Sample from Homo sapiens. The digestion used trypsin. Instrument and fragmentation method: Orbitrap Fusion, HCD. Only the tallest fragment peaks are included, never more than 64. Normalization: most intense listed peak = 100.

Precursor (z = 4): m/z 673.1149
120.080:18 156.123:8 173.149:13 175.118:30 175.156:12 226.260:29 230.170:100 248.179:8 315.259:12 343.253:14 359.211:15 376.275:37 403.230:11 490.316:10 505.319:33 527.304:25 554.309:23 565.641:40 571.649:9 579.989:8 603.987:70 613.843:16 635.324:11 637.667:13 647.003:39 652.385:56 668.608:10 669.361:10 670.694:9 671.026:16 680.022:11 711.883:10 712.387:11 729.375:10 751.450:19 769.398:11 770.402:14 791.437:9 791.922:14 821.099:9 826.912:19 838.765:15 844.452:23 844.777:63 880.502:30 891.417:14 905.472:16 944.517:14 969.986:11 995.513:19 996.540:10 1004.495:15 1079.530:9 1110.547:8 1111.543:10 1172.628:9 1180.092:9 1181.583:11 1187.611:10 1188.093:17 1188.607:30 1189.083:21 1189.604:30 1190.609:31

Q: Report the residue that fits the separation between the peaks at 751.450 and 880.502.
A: The residue mass of glutamate (E) is 129.043, which matches the gap of 129.052.

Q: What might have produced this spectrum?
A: [TMT6plex]-EFEK[TMT6plex]DK[TMT6plex]DDDEVFEK[TMT6plex] - 99%

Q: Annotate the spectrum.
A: 120.080: imm F, 230.170: intact tag, 359.211: b1, 376.275: y1, 505.319: y2, 527.304: b7³⁺, 554.309: b5²⁺, 565.641: b8³⁺, 603.987: b9³⁺, 635.324: b3, 647.003: b10³⁺, 652.385: y3, 668.608: p-H2O⁴⁺, 680.022: b11³⁺, 751.450: y4, 791.922: y9²⁺, 880.502: y5, 905.472: b9²⁺, 969.986: b10²⁺, 995.513: y6, 1110.547: y7, 1111.543: y7+i

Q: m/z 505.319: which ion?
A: m/z 505.319 = y2; the last 2 residues (EK), charge 1+.

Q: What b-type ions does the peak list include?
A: b1, b3, b5, b7, b8, b9, b10 and b11.

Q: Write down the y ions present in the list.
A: y1, y2, y3, y4, y5, y6, y7 and y9.

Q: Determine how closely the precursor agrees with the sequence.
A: The calculated m/z comes out at 673.1149, for an error of 0.0 ppm.